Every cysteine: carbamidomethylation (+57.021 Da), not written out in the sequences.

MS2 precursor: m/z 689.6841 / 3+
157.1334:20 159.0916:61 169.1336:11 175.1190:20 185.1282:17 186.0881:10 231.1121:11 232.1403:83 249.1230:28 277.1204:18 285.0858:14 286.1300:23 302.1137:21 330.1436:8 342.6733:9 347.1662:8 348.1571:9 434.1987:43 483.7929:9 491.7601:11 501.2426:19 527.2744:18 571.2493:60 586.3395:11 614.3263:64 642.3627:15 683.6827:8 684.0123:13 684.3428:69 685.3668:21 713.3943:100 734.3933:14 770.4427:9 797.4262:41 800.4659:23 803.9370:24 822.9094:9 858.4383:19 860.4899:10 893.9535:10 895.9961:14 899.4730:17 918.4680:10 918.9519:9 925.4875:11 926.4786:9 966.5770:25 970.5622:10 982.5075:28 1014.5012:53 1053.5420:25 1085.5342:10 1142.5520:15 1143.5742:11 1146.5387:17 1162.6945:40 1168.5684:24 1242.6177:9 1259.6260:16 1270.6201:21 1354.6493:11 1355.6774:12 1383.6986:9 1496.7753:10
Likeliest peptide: GRESAIVWDAGQLLHSDGR
Probability: 99%
Runners-up: none close
Molecular formula: C88H139N29O29; Mass error: +0.5 ppm; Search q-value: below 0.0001; Protein: Aminoglycoside phosphotransferase domain-containing protein (FRAAL4141, Q0RI88); Neutral mass: 2066.030 Da; Order taken from the database: G1-A5
Ion assignments: 157.1334 (AI-CO internal) | 159.0916 (immonium W) | 175.1190 (y1) | 185.1282 (AI internal) | 186.0881 (GQ internal) | 232.1403 (y2) | 286.1300 (y5²⁺) | 302.1137 (WD internal) | 330.1436 (y3-NH3) | 342.6733 (y6²⁺) | 347.1662 (y3) | 434.1987 (y4) | 491.7601 (y9²⁺) | 501.2426 (b5) | 527.2744 (y10²⁺) | 614.3263 (b6) | 683.6827 (precursor-H2O³⁺) | 684.0123 (precursor-NH3³⁺) | 684.3428 (y6) | 713.3943 (b7) | 797.4262 (y7) | 899.4730 (b8) | 918.9519 (y17-NH3²⁺) | 925.4875 (y8) | 982.5075 (y9) | 1014.5012 (b9) | 1053.5420 (y10) | 1085.5342 (b10) | 1142.5520 (b11) | 1168.5684 (y11) | 1242.6177 (a12) | 1270.6201 (b12) | 1354.6493 (y12) | 1383.6986 (b13) | 1496.7753 (b14)

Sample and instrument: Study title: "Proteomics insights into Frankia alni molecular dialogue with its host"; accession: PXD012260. Biological source: Frankia alni ACN14a. Recorded for this sample: strain: ACN14a. Proteolysis was carried out with trypsin. Recorded on Q Exactive.